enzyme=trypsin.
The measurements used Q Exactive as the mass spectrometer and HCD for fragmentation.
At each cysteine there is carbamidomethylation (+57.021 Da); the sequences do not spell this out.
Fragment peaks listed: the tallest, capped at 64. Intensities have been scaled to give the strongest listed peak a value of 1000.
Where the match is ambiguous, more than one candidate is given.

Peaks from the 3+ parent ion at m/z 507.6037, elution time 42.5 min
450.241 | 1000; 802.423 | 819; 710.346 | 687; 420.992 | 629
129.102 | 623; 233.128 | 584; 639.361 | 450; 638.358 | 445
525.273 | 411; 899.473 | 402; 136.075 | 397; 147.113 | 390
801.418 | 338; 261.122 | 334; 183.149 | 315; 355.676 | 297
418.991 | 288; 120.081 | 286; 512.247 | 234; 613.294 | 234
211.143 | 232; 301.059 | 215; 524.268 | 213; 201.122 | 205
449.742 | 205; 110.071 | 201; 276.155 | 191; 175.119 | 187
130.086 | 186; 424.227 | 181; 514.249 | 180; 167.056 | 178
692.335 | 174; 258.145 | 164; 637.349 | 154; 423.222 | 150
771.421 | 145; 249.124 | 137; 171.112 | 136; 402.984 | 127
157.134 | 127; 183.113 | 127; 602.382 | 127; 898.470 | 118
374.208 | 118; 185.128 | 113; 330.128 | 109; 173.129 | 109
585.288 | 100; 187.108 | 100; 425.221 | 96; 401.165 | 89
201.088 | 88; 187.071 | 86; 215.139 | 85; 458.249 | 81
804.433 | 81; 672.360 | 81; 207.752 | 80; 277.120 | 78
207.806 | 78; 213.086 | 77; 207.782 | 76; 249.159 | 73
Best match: LAAEELALPTSSYR
Certainty: very strong
Elemental formula: C67H109N17O23; Share of listed intensity explained: 18%; Bonds covered: 6 of 13; Measured neutral mass: 1519.789 Da; Order not fixed by the main ion series: L1-A2, A3-E5, L6-L8, S11-Y13
Annotation: [(136.08, "immonium Y"), (157.13, "a2"), (175.12, "y1"), (185.13, "b2"), (355.68, "y6++"), (512.25, "y4"), (514.25, "b5"), (613.29, "y5"), (692.34, "y6-H2O"), (710.35, "y6")]